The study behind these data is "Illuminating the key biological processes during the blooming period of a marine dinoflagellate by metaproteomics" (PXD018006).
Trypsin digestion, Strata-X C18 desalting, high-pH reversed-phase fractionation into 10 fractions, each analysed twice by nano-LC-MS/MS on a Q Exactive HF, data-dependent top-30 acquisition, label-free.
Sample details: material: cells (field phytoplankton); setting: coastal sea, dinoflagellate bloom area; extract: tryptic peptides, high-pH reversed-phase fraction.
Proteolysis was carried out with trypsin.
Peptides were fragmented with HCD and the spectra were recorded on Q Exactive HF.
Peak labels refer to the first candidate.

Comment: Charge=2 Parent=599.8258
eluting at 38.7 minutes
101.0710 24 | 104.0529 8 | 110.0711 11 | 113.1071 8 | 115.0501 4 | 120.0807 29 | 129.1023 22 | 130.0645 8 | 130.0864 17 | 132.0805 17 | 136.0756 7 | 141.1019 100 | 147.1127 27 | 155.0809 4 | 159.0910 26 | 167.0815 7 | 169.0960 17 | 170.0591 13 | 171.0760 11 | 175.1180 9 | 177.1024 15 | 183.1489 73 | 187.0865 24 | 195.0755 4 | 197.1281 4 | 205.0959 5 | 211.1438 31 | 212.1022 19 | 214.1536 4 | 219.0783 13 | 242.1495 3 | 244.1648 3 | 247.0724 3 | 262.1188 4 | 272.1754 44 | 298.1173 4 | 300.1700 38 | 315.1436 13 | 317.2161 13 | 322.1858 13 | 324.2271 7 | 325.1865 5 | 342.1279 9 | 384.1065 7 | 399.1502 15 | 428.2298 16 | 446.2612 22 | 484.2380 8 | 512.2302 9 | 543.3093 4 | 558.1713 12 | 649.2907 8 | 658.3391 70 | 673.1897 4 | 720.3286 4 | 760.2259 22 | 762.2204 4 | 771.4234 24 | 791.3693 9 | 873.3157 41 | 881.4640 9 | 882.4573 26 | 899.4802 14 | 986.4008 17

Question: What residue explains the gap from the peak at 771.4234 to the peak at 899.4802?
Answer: The gap comes to 128.0568. The residue that fits is glutamine (Q), residue mass 128.0586.

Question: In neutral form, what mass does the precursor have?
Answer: With 1.00728 as the proton mass, (m/z − 1.00728) × 2 = 1197.637 Da.

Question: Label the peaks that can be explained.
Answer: y1 147.11 | y3 317.22 | y4 446.26 | y6 658.34 | y7 771.42 | y8 899.48 | b2 300.17 | b3 428.23 | y1-H2O 129.10 | y1-NH3 130.09 | y8-H2O 881.46 | y8-NH3 882.46 | a2 272.18 | int PDE 342.13 | int PDEG 399.15 | int PDEGL 512.23 | imm. Q 101.07 | imm. W 159.09

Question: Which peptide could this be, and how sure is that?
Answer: LWQIPDEGLK
ID confidence: very strong

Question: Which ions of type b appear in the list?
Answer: b2 and b3.

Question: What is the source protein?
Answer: Coronin (PCOR1329_LOCUS52565, A0ABN9UXK7, Prorocentrum cordatum), residues 101 to 110.

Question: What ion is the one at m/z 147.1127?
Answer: The signal at m/z 147.1127 corresponds to y1, namely the last residue (K), charge 1+.